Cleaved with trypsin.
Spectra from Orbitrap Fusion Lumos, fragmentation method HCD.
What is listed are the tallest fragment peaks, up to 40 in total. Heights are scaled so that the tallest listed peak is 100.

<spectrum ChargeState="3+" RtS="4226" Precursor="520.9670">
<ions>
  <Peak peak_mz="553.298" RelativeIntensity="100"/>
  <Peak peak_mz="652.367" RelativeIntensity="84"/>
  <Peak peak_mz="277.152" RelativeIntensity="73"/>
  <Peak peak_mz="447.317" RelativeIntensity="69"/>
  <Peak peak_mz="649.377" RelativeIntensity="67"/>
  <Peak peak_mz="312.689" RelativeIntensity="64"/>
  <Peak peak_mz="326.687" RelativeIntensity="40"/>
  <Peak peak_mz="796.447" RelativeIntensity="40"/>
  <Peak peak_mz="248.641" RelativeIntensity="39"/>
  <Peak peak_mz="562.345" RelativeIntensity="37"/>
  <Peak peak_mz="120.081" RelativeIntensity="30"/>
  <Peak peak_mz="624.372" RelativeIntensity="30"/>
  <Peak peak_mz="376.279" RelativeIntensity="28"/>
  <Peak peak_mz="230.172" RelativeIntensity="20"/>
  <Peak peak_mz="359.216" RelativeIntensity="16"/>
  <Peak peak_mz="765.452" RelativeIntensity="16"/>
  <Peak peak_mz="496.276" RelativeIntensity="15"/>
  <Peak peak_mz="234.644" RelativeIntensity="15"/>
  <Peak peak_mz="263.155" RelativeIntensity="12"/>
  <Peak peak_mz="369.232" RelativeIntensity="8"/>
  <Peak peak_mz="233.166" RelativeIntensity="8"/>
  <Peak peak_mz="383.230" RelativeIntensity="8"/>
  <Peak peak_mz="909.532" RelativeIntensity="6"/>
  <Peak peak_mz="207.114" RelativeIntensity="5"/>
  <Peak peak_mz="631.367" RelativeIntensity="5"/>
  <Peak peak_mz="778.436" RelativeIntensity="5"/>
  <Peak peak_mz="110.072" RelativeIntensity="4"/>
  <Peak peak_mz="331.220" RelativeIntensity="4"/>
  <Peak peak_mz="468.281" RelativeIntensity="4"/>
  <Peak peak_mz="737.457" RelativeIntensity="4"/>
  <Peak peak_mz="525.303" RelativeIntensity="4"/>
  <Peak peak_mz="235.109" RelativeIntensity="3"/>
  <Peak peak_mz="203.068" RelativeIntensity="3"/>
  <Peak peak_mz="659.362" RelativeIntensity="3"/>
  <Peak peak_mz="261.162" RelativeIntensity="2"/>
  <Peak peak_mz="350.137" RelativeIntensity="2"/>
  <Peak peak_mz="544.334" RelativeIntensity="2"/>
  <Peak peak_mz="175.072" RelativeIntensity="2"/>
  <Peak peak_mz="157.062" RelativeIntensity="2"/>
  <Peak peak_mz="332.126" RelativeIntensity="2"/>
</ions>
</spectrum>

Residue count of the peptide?
Number of residues: 10.

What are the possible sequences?
(tmt)-EHGVIFSDAK(tmt)
Est. probability: 0.99

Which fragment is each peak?
376.279 y1+, 447.317 y2+, 562.345 y3+, 649.377 y4+, 796.447 y5+, 909.532 y6+, 359.216 b1+, 496.276 b2+, 248.641 b2++, 553.298 b3+, 277.152 b3++, 652.367 b4+, 326.687 b4++, 765.452 b5+, 383.230 b5++, 544.334 y3-H2O+, 631.367 y4-H2O+, 778.436 y5-H2O+, 331.220 a1+, 468.281 a2+, 525.303 a3+, 624.372 a4+, 737.457 a5+, 175.072 internal SD-CO, 203.068 internal SD, 207.114 internal FS-CO, 233.166 internal IF-CO, 235.109 internal FS, 261.162 internal IF, 332.126 internal FSD-H2O, 350.137 internal FSD, 110.072 imm. H, 120.081 imm. F, 230.172 whole tag

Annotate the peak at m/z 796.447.
Ion: y5+. m/z: 796.447. Corresponds to the last 5 residues (FSDAK), charge 1+.

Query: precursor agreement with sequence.
Theory gives m/z 520.9644; the error is then +5.0 ppm.

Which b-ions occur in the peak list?
b1, b2, b3, b4 and b5.